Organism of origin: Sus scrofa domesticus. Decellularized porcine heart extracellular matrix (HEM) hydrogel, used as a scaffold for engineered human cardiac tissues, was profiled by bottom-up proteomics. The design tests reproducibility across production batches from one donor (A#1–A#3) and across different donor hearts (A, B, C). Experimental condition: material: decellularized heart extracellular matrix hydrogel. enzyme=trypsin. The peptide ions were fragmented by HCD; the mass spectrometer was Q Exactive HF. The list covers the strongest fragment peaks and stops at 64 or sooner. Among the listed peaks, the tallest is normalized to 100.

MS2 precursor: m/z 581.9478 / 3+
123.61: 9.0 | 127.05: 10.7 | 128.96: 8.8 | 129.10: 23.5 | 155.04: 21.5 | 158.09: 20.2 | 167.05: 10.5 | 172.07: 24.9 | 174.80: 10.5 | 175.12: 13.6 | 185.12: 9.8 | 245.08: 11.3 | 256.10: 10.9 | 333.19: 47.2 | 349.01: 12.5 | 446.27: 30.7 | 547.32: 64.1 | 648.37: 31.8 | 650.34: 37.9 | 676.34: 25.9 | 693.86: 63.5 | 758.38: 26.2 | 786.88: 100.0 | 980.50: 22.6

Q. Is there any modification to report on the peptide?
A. No, none to report.

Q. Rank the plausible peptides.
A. GNGESYRGTSSTTITGR
Probability correct: 99%
Lower-ranked matches: nothing close

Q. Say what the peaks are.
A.
ion	m/z
b2-NH3	155.04
y1-NH3	158.09
b2	172.07
y1	175.12
y3	333.19
y4	446.27
y5	547.32
y6	648.37
y12²⁺	650.34
y13²⁺	693.86
y14²⁺	758.38
y15²⁺	786.88
y10	980.50